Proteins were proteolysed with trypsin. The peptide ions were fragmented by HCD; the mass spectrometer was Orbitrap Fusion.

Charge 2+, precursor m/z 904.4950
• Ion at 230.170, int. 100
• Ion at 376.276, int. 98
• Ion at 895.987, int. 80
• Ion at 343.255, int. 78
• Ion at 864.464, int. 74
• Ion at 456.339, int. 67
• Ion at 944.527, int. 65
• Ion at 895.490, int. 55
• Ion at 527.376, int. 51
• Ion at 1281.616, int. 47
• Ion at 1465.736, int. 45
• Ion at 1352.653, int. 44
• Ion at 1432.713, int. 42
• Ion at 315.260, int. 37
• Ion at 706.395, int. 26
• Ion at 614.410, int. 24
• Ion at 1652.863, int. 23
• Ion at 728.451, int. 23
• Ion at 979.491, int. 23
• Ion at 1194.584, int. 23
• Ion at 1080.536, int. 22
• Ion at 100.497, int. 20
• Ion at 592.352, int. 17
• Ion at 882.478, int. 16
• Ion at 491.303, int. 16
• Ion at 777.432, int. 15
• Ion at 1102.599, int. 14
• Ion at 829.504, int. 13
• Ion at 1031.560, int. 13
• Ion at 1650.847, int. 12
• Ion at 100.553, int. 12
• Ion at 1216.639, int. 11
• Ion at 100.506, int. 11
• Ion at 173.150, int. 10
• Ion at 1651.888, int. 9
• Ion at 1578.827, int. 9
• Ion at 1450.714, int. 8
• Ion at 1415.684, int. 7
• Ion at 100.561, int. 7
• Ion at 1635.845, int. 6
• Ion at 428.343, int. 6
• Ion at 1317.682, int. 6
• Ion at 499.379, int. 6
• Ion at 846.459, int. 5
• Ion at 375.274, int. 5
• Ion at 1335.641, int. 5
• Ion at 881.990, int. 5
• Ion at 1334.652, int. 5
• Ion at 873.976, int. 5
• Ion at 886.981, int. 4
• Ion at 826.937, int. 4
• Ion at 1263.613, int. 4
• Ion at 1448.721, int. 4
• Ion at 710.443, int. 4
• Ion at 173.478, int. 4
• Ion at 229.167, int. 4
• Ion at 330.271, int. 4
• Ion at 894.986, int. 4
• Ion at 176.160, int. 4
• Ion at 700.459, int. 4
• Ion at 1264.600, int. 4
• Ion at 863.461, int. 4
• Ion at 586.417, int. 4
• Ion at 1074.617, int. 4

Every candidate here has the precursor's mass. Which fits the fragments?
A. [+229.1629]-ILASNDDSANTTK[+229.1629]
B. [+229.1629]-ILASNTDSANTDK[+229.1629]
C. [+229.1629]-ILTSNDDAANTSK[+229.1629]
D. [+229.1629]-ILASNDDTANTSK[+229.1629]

It's B: [+229.1629]-ILASNTDSANTDK[+229.1629]. Matched b and y fragment ions: 12 for A, 24 for B, 6 for C and 12 for D.

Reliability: 0.99
Peak identities: intact tag at 230.170; a1 at 315.260; b1 at 343.255; y1 at 376.276; a2 at 428.343; b2 at 456.339; y2 at 491.303; a3 at 499.379; b3 at 527.376; a4 at 586.417; y3 at 592.352; b4 at 614.410; a5 at 700.459; y4 at 706.395; b5-18 at 710.443; b5 at 728.451; y5 at 777.432; b6 at 829.504; y6-18 at 846.459; y6 at 864.464; precursor-18^2+ at 895.490; precursor-17^2+ at 895.987; b7 at 944.527; y7 at 979.491; b8 at 1031.560; y8 at 1080.536; b9 at 1102.599; y9 at 1194.584; b10 at 1216.639; y10-18 at 1263.613; y10 at 1281.616; b11 at 1317.682; y11-18 at 1334.652; y11 at 1352.653; b12-17 at 1415.684; b12 at 1432.713; y12-17 at 1448.721; y12 at 1465.736